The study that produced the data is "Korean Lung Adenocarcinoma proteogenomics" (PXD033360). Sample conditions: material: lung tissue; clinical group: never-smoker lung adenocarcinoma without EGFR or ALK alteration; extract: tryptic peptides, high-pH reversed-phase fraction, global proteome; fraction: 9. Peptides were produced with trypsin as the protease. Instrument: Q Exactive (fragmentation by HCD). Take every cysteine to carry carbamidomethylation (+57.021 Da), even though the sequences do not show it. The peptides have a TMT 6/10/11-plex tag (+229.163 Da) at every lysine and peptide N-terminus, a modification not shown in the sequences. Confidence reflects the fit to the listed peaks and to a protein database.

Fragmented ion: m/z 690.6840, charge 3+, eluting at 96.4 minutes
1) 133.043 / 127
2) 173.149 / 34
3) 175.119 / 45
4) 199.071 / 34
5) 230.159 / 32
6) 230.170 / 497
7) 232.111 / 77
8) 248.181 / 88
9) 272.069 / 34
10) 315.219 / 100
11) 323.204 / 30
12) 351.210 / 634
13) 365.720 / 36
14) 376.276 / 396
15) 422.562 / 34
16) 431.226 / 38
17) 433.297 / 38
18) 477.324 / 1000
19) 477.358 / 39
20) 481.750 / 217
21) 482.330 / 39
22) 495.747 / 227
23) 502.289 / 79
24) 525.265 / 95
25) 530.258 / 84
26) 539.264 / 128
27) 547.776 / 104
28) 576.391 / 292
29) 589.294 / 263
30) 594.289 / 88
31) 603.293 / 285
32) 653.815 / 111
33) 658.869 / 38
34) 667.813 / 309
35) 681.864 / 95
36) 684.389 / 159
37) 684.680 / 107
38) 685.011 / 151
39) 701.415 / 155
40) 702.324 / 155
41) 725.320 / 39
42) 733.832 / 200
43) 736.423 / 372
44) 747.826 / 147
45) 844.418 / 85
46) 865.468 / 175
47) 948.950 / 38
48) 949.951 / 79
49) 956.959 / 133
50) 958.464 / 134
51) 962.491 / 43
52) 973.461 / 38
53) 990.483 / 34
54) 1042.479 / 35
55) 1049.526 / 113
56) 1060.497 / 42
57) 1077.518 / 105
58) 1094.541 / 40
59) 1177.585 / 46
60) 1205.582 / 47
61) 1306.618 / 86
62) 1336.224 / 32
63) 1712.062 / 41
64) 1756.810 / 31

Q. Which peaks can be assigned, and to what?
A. immonium C(cam) = 133.043, y2-H2O++ = 230.159, whole tag = 230.170, b4++ = 351.210, y1 = 376.276, b5++ = 431.226, y2 = 477.324, b2-NH3 = 482.330, b6++ = 495.747, b7-H2O++ = 530.258, b7++ = 539.264, y3 = 576.391, b8-H2O++ = 594.289, b8++ = 603.293, b9++ = 667.813, b4-NH3 = 684.389, precursor-H2O+++ = 684.680, precursor-NH3+++ = 685.011, b4 = 701.415, y10-H2O++ = 733.832, y4 = 736.423, b10++ = 747.826, b5-NH3 = 844.418, y5 = 865.468, a6 = 962.491, b6-NH3 = 973.461, b6 = 990.483, a7 = 1049.526, b7-NH3 = 1060.497, b7 = 1077.518, a8 = 1177.585, b8 = 1205.582

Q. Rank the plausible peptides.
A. LRSDCESQECVTK (0.99)

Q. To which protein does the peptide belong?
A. LanC-like protein 2 (LANCL2, Q9NS86), residues 165 to 177.

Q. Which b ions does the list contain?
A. b4, b5, b6, b7, b8, b9 and b10.

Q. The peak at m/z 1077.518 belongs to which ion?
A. m/z 1077.518 is due to b7, that is, the first 7 residues (LRSDCES), charge 1+.

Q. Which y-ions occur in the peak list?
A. y1, y2, y3, y4 and y5.